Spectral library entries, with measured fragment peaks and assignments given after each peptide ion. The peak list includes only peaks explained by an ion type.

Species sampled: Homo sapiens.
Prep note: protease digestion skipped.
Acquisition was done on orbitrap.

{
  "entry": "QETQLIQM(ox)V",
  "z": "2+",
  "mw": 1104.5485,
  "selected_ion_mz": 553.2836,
  "m_z": [84.05, 86.10, 101.07, 102.06, 118.09, 201.12, 230.11, 240.10, 241.08, 242.15, 247.11, 258.11, 265.12, 276.10, 325.19, 341.15, 342.13, 343.20, 355.23, 359.16, 375.17, 376.16, 393.18, 442.27, 469.21, 470.19, 472.24, 487.22, 502.27, 572.30, 582.29, 583.27, 600.30, 695.38, 713.38, 823.44, 824.43, 841.44, 970.47],
  "ab": [20, 100, 34, 6, 12, 27, 24, 8, 7, 14, 6, 10, 48, 10, 2, 19, 8, 13, 6, 15, 29, 12, 12, 5, 14, 20, 6, 14, 2, 3, 26, 38, 50, 24, 27, 10, 5, 5, 8],
  "ann": ["immonium E-H2O", "immonium L/I", "a1", "immonium E", "y1", "y2-CH4SO", "a2", "b2-H2O", "b2-NH3", "internal QL", "y2-H2O", "b2", "y2", "internal QM(ox)", "internal TQL-H2O", "b3-H2O", "b3-NH3", "internal TQL", "internal QLI", "b3", "y3-H2O", "y3-NH3", "y3", "y4-CH4SO", "b4-H2O", "b4-NH3", "internal ETQL", "b4", "internal LIQM(ox)", "a5", "b5-H2O", "b5-NH3", "b5", "b6-H2O", "b6", "b7-H2O", "b7-NH3", "b7", "b8-H2O"]
}
ID confidence: secure, 99%